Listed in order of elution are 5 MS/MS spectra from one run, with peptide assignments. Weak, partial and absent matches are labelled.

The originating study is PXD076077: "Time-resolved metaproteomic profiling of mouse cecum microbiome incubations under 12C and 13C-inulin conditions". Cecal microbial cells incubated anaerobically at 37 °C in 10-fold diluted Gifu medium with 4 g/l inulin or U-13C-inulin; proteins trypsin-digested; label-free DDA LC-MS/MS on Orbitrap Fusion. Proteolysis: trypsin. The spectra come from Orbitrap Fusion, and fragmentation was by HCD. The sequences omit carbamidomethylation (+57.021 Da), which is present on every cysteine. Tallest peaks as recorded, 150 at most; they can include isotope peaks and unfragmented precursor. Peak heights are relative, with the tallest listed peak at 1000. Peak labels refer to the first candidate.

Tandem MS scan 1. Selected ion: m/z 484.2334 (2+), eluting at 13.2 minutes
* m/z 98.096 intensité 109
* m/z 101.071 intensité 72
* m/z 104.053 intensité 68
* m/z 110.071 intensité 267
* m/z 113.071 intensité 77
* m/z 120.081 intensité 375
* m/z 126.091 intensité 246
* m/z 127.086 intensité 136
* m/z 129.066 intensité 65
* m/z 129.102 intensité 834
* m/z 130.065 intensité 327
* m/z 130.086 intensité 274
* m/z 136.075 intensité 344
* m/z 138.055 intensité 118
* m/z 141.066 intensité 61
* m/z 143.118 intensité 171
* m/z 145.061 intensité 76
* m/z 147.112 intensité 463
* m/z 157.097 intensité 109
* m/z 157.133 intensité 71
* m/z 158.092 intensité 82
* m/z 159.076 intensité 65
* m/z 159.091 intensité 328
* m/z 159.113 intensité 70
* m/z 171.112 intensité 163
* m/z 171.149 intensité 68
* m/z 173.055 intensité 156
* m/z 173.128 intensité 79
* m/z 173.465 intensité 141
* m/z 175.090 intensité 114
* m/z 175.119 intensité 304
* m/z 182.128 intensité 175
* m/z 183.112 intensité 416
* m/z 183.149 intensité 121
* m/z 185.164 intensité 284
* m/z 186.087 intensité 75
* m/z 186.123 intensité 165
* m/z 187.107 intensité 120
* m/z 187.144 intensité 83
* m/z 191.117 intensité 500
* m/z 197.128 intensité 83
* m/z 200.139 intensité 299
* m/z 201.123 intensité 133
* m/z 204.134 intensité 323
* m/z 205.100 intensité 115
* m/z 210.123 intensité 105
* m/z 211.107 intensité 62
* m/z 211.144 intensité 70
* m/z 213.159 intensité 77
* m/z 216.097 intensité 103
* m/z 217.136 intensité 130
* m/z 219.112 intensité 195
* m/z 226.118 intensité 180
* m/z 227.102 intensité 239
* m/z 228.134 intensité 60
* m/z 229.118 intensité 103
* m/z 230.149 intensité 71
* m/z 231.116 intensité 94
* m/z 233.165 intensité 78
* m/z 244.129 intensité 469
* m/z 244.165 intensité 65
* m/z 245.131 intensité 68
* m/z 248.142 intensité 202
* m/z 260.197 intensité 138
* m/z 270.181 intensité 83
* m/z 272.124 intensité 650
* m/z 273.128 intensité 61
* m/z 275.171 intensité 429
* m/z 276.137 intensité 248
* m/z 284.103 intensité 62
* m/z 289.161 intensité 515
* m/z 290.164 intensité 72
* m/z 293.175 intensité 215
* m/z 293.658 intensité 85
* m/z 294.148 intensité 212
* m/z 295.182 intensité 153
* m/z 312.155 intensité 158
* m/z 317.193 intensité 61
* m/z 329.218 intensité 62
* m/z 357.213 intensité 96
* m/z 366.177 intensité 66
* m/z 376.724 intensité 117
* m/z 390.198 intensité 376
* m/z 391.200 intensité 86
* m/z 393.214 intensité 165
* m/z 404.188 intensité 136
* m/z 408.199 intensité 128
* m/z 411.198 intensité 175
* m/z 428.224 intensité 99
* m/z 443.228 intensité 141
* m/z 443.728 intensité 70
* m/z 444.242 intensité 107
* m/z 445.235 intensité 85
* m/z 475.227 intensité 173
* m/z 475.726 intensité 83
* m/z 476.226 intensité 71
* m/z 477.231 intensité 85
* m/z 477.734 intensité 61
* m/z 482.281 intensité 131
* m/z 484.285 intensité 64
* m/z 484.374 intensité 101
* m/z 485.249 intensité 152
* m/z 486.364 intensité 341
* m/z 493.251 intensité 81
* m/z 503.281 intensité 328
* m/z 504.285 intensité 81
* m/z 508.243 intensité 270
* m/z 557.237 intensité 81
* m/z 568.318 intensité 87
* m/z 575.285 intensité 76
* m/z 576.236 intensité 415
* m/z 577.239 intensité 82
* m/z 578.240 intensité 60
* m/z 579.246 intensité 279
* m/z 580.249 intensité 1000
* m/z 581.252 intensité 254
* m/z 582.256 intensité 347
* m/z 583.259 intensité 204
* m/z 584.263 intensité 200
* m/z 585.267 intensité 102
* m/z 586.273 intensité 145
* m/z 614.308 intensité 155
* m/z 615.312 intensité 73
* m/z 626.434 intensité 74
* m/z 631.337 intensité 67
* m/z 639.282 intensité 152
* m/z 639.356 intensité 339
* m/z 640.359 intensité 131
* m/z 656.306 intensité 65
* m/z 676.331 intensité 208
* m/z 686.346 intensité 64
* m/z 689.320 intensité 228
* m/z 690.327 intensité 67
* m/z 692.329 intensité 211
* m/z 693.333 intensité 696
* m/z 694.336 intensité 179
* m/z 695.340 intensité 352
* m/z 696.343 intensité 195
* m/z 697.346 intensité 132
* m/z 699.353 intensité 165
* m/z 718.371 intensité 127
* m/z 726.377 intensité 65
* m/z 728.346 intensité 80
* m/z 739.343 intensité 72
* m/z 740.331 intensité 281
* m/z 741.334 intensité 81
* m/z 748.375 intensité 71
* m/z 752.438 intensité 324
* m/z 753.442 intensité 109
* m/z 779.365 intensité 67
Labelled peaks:
m/z 147.112: y1
m/z 294.148: y2
m/z 393.214: y3
m/z 508.243: y4
m/z 639.282: y5
m/z 740.331: y6
m/z 228.134: b2
m/z 129.102: y1-H2O
m/z 130.086: y1-NH3
m/z 230.149: y2-CH4SO
m/z 276.137: y2-H2O
m/z 329.218: y3-CH4SO
m/z 444.242: y4-CH4SO
m/z 575.285: y5-CH4SO
m/z 676.331: y6-CH4SO
m/z 411.198: y7-H2O^2+
m/z 210.123: b2-H2O
m/z 211.107: b2-NH3
m/z 312.155: b3-NH3
m/z 557.237: b5-H2O
m/z 656.306: b6-H2O
m/z 101.071: a1
m/z 200.139: a2
m/z 475.227: precursor-H2O^2+
m/z 104.053: Imm-M
m/z 475.726: precursor-H2O^2+ isotope
m/z 476.226: precursor-H2O^2+ 2nd isotope
m/z 741.334: y6 isotope
Ranking:
#1 QVTMDVM(+15.99)K, 0.90
Modifications: oxidation on M7
Formula: C39H70N10O14S2
Monoisotopic mass: 966.4514 Da
Explained intensity: 19%
Bonds covered: 6 of 7
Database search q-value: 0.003
Measured neutral mass: 966.452 Da

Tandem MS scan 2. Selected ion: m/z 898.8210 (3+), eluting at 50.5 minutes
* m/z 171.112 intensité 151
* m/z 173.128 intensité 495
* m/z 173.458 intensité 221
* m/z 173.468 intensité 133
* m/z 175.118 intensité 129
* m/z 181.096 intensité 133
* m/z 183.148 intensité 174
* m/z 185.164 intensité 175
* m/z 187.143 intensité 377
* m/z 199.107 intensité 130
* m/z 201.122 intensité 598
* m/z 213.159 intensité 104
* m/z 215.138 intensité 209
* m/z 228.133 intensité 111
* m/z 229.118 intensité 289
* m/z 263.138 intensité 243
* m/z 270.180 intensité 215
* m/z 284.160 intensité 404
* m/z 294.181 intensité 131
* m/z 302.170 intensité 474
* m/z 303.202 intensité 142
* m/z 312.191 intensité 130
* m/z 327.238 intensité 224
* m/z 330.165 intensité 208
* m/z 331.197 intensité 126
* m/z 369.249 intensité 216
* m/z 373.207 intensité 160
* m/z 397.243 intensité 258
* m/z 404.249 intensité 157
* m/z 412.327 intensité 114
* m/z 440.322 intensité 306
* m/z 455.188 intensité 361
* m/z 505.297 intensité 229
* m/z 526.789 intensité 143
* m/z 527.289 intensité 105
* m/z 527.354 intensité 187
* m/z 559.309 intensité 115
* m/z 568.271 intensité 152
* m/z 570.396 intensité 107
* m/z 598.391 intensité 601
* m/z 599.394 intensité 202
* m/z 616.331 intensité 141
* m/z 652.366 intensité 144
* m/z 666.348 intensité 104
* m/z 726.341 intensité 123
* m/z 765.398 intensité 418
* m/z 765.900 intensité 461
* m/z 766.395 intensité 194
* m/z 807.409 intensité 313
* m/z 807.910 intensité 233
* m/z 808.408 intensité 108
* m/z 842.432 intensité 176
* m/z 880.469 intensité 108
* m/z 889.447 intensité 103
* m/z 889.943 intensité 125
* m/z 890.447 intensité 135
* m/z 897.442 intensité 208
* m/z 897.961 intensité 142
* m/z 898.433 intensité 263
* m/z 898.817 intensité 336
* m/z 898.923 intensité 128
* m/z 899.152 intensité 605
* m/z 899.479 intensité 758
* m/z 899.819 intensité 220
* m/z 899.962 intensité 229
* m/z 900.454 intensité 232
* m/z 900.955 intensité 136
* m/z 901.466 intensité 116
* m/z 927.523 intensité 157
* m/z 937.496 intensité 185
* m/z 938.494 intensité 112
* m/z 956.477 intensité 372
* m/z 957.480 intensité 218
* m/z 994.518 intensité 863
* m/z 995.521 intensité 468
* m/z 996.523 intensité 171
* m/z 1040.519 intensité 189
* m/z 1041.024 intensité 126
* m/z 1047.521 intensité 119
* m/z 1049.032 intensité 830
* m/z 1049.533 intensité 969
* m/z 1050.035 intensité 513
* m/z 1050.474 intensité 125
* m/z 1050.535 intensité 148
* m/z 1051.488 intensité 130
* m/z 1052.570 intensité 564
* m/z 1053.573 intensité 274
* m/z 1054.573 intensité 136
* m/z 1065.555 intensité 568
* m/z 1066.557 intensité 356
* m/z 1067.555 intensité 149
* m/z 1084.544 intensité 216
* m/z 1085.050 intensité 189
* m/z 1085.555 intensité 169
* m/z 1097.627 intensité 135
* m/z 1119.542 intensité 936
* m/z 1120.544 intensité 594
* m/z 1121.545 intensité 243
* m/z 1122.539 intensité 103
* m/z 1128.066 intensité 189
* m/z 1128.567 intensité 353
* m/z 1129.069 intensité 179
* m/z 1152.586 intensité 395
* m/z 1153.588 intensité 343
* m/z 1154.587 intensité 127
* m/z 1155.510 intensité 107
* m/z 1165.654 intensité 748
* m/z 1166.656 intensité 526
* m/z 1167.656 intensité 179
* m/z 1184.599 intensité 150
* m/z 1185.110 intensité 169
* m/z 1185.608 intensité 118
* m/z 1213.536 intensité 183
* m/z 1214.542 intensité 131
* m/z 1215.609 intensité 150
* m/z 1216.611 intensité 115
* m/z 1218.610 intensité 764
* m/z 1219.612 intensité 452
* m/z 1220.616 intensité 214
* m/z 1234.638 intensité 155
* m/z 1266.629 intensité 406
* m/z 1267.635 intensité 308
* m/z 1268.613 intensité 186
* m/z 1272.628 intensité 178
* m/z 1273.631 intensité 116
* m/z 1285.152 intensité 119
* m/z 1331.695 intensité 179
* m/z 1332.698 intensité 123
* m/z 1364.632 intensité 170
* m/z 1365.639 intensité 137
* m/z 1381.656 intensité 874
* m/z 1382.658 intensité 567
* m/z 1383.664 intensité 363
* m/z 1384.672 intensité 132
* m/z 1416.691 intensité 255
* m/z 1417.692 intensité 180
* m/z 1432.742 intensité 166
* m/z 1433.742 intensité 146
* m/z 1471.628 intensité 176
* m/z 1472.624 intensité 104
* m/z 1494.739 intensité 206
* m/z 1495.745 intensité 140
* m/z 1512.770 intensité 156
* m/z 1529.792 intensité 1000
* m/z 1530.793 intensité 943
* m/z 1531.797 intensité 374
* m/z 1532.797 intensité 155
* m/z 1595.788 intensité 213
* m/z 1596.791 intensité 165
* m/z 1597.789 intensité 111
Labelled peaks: none made
Ranking: no peptide assigned
Measured neutral mass: 2693.441 Da

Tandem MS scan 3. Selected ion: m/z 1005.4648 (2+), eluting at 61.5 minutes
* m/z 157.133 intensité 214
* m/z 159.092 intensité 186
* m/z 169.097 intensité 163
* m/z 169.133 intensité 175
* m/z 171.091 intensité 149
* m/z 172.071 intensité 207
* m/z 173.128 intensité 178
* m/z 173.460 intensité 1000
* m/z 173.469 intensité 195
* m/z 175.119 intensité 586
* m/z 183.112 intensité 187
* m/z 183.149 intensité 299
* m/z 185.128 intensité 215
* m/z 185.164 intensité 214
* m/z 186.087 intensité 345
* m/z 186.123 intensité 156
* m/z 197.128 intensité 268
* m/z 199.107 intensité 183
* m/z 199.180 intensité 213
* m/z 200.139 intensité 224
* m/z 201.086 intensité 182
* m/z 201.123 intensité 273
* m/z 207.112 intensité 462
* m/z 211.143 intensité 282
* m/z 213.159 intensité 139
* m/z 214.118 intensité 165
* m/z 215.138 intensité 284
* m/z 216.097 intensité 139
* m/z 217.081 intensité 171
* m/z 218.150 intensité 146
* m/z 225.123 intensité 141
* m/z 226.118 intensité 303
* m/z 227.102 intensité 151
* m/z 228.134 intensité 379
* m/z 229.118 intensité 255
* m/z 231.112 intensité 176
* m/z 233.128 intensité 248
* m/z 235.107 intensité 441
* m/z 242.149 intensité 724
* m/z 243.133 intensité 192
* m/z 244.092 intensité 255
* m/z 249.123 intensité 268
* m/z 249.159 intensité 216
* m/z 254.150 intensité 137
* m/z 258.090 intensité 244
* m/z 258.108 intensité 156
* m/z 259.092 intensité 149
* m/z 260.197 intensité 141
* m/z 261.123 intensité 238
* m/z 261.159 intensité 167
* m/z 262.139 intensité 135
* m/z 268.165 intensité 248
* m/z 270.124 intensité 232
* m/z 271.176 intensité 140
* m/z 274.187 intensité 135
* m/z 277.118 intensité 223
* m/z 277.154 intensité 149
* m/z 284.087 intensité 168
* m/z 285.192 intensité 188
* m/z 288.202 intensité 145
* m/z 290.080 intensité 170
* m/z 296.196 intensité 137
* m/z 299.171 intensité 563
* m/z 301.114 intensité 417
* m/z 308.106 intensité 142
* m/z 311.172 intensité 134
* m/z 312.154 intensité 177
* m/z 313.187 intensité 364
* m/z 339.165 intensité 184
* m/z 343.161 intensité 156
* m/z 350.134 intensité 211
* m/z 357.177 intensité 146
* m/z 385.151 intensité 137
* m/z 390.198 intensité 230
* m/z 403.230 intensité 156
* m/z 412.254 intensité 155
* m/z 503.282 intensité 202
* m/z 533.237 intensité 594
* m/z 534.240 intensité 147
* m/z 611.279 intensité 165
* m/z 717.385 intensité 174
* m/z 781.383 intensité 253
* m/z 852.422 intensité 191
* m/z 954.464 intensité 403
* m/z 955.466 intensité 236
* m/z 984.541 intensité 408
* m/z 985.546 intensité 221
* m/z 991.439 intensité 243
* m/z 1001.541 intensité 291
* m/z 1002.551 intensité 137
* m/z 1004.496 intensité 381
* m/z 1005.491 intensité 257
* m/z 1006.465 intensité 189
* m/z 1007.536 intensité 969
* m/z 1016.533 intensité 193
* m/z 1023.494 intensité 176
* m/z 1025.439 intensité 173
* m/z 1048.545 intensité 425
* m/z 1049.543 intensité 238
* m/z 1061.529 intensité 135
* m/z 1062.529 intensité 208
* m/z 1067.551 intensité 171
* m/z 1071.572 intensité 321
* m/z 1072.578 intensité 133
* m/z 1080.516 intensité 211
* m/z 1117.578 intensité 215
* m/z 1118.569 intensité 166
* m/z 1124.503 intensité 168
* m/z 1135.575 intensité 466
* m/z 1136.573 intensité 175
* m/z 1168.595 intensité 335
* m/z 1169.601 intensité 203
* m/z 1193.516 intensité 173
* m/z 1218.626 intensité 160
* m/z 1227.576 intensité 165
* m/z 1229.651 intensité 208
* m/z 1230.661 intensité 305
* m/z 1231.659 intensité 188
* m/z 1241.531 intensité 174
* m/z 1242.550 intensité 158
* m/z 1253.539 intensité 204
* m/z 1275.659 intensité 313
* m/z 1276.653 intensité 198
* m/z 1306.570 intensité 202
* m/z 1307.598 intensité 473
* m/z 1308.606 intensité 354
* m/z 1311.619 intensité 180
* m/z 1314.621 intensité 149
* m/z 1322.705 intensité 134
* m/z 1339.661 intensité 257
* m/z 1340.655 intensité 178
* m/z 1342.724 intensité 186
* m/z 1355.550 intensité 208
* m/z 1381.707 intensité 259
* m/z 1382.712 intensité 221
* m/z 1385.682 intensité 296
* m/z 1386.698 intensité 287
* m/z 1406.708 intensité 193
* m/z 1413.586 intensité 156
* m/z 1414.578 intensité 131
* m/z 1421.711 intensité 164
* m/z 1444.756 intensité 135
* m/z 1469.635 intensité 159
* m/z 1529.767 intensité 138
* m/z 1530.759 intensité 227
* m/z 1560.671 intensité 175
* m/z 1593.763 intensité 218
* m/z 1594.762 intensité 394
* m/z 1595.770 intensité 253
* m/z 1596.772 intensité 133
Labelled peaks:
m/z 175.119: y1
m/z 611.279: y5
m/z 781.383: y7
m/z 852.422: y8
m/z 1048.545: y10
m/z 1135.575: y11
m/z 1339.661: y13
m/z 235.107: b2
m/z 350.134: b3
m/z 717.385: y7-CH4SO
m/z 984.541: y10-CH4SO
m/z 1071.572: y11-CH4SO
m/z 1275.659: y13-CH4SO
m/z 1406.708: y14-CH4SO
m/z 207.112: a2
m/z 985.546: y10-CH4SO isotope
m/z 1049.543: y10 isotope
m/z 1072.578: y11-CH4SO isotope
m/z 1136.573: y11 isotope
m/z 1276.653: y13-CH4SO isotope
m/z 1340.655: y13 isotope
Ranking:
#1 SFDTSMGFSPVAGITM(+15.99)STR selected as M+2, 0.90
Modifications: oxidation on M16
Formula: C85H134N22O30S2
Monoisotopic mass: 2006.9078 Da
Explained intensity: 17%
Bonds covered: 9 of 18
Measured neutral mass: 2008.915 Da (M+2 peak)

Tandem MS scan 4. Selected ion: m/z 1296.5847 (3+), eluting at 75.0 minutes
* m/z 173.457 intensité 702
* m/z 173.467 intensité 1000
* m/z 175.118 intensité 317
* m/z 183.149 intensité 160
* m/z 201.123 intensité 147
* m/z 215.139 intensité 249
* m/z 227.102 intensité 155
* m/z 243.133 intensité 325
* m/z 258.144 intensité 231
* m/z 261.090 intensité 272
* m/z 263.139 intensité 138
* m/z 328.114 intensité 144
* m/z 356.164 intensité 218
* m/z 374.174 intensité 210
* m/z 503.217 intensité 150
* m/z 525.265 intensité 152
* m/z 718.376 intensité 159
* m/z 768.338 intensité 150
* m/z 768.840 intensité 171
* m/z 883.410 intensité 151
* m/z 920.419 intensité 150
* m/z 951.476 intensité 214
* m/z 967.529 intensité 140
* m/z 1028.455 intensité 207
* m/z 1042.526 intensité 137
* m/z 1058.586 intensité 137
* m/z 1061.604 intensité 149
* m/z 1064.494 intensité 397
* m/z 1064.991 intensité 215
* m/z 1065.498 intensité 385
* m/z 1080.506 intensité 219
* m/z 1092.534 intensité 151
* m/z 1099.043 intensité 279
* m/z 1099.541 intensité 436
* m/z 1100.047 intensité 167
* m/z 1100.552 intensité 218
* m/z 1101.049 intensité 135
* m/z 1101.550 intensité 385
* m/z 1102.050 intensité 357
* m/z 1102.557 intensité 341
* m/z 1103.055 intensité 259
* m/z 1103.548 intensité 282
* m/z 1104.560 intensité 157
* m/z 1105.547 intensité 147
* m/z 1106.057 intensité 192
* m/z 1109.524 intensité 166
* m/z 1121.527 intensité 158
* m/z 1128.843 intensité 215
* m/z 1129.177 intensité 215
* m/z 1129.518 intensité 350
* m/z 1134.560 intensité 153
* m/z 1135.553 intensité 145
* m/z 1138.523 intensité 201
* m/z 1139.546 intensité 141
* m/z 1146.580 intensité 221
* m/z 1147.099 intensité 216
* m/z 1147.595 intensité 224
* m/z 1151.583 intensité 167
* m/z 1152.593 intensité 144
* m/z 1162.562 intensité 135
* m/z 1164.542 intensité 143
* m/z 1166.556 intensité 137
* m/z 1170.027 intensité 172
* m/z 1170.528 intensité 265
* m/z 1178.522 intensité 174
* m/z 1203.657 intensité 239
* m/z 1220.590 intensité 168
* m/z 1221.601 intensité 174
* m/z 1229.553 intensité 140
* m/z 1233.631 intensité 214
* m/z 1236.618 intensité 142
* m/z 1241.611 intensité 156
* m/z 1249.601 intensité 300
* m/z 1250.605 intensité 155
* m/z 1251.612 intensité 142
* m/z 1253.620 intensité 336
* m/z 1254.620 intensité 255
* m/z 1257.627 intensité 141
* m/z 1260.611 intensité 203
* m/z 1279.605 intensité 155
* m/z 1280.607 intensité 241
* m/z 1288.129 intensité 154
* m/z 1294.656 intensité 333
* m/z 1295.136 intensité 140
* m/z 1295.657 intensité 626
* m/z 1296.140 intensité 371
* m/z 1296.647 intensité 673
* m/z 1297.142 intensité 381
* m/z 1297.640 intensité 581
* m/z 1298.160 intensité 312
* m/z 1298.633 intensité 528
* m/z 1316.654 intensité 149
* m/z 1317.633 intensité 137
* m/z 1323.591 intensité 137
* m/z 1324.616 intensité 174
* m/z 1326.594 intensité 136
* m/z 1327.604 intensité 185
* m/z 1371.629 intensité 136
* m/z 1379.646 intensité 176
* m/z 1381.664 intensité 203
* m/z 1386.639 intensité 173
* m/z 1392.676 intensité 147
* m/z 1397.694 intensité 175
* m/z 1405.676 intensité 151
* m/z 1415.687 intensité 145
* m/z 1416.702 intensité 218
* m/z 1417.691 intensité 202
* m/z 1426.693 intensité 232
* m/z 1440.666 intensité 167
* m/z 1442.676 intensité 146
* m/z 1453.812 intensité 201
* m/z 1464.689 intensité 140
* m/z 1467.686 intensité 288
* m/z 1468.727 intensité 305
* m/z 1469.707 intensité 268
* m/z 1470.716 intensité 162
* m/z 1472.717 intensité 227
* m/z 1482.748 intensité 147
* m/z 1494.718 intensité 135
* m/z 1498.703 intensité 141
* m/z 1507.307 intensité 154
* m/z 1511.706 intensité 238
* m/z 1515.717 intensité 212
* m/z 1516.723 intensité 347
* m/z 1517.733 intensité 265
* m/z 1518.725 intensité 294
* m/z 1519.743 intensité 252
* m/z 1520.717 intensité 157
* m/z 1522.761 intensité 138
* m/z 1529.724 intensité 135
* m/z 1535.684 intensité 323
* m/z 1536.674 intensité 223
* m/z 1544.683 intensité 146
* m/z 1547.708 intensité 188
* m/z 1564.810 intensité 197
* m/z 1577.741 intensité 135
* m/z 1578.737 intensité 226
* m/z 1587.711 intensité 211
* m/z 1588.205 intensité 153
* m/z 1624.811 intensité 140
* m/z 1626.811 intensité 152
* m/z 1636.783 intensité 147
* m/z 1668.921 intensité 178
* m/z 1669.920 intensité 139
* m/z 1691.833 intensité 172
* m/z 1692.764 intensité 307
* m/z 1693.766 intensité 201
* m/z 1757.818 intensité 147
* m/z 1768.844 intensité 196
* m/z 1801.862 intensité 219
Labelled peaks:
m/z 1138.523: y10
m/z 1323.591: y12
m/z 1535.684: y14
m/z 768.338: y14^2+
m/z 1028.455: y19^2+
m/z 1170.027: y22^2+
m/z 1327.604: y25^2+
m/z 243.133: b2
m/z 374.174: b3
m/z 503.217: b4
m/z 1547.708: b14
m/z 258.144: y2-H2O
m/z 356.164: b3-H2O
m/z 215.139: a2
m/z 768.840: y14^2+ isotope
m/z 1170.528: y22^2+ isotope
m/z 1536.674: y14 isotope
Ranking:
#1 ELMEPISIM(+15.99)DGDSLPVSAFMGNPDGQFEHGASAYEK selected as M+2, 0.60
Measured neutral mass: 3886.732 Da (M+2 peak)

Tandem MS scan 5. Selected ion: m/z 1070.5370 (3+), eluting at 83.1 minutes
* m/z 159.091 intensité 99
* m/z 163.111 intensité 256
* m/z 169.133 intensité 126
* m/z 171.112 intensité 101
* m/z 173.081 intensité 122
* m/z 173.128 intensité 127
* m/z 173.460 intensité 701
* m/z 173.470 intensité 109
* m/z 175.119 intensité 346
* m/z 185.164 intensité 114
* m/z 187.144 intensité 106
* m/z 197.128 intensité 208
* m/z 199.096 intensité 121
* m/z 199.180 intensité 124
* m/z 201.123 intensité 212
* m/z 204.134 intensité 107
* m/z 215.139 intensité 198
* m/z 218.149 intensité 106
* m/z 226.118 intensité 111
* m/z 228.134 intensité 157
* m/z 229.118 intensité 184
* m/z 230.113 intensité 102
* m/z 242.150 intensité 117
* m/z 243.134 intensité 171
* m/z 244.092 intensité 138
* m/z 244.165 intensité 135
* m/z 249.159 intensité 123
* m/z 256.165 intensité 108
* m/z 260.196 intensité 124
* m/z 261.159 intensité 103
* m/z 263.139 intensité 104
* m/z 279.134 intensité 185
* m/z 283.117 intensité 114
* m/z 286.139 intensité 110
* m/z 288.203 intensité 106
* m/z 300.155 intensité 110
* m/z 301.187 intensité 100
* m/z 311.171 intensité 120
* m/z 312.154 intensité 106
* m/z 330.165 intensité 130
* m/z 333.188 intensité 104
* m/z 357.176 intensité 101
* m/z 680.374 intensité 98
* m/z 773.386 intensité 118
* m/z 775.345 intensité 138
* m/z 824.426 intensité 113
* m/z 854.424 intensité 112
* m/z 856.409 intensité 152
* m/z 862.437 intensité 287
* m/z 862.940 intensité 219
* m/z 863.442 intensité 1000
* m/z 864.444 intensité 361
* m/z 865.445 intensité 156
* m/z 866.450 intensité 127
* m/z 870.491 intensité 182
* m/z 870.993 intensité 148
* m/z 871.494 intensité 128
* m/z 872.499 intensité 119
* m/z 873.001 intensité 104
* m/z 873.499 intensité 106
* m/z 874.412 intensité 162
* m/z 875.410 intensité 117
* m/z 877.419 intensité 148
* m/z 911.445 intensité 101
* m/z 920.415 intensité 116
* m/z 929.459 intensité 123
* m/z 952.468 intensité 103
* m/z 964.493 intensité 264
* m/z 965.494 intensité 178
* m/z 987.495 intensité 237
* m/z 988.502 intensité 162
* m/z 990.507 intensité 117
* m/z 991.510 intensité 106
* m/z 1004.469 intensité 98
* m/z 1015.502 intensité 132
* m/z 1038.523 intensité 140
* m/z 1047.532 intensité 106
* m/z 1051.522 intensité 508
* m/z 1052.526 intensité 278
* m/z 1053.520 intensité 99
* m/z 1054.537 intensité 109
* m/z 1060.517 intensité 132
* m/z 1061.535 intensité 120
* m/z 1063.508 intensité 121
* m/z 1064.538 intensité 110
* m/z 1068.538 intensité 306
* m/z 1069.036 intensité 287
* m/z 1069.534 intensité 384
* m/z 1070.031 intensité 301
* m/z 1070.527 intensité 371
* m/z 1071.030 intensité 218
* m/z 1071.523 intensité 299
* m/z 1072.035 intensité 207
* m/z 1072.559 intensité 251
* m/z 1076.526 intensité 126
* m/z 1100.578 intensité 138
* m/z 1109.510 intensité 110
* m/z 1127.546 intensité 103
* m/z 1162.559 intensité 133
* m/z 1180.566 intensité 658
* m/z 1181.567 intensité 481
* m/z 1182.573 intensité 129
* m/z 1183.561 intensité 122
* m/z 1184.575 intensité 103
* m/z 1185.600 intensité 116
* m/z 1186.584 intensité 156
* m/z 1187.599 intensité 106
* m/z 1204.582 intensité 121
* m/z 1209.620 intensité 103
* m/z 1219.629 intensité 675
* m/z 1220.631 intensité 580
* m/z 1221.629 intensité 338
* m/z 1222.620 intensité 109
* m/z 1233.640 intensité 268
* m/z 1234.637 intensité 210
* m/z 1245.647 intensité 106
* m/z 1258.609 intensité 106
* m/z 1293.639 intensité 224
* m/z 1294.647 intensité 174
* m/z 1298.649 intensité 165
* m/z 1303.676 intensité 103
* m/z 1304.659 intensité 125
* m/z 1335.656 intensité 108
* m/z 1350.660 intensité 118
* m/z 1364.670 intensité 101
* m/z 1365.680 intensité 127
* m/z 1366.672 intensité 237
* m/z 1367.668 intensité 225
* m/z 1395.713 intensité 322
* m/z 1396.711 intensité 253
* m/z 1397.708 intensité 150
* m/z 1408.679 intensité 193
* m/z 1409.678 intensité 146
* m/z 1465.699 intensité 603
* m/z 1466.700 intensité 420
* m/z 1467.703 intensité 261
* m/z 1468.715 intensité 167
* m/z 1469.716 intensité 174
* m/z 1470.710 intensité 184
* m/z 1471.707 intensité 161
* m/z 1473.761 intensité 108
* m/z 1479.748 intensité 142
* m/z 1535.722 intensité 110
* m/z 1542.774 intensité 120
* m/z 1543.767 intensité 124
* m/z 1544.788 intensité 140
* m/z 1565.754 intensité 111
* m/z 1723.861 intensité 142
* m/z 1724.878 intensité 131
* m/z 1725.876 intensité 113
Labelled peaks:
m/z 175.119: y1
m/z 288.203: y2
m/z 863.442: y7
m/z 964.493: y8
m/z 1051.522: y9
m/z 1180.566: y10
m/z 1293.639: y11
m/z 1408.679: y12
m/z 1465.699: y13
m/z 256.165: b3
m/z 775.345: b8
m/z 874.412: b9
m/z 987.495: b10
m/z 1100.578: b11
m/z 1543.767: b16
m/z 1162.559: y10-H2O
m/z 856.409: b9-H2O
m/z 1298.649: b13-H2O
m/z 228.134: int IGG
m/z 286.139: int GDI
m/z 300.155: int EIG
m/z 312.154: int ISE-H2O
m/z 330.165: int ISE
m/z 357.176: int EIGG
m/z 864.444: y7 isotope
m/z 865.445: y7 2nd isotope
m/z 866.450: y7 3rd isotope
m/z 875.410: b9 isotope
m/z 965.494: y8 isotope
m/z 988.502: b10 isotope
m/z 1052.526: y9 isotope
m/z 1053.520: y9 2nd isotope
m/z 1181.567: y10 isotope
m/z 1182.573: y10 2nd isotope
m/z 1294.647: y11 isotope
m/z 1409.678: y12 isotope
m/z 1466.700: y13 isotope
m/z 1467.703: y13 2nd isotope
m/z 1468.715: y13 3rd isotope
Ranking:
#1 AALTTDSDVIISEIGGTVGDIESTPFMEAIR selected as M+1, 0.99
Modifications: none
Formula: C138H226N34O51S
Monoisotopic mass: 3207.5857 Da
Explained intensity: 34%
Bonds covered: 15 of 30
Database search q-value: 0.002
Measured neutral mass: 3208.589 Da (M+1 peak)